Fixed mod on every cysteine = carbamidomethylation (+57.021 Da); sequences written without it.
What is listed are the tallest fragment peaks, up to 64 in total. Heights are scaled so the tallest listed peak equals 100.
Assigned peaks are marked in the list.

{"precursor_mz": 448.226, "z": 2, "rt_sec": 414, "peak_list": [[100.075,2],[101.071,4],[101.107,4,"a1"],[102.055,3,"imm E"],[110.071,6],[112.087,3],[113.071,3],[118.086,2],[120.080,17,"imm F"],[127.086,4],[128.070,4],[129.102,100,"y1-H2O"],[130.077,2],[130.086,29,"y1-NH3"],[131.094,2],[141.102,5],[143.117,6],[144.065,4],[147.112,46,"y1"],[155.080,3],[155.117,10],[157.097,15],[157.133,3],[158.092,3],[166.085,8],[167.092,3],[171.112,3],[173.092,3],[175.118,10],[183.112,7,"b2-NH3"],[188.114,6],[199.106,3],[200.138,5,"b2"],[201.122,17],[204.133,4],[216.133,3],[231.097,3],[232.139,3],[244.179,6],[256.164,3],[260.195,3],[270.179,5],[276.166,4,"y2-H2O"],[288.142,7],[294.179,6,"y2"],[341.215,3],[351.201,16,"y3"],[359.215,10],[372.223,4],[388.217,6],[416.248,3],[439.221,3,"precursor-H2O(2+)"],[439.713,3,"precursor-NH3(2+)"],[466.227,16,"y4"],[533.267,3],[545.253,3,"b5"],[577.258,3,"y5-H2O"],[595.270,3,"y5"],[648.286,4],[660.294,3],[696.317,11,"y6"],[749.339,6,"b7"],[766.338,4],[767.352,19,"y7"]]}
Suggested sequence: KATEN(deam)GFK
Assignment confidence: strong, 90%
Cleavages seen: 7 of 7 | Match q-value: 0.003 | Observed mass: 894.437 Da

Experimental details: Digestion was done with trypsin. MS instrument: Q Exactive HF | fragmentation: HCD.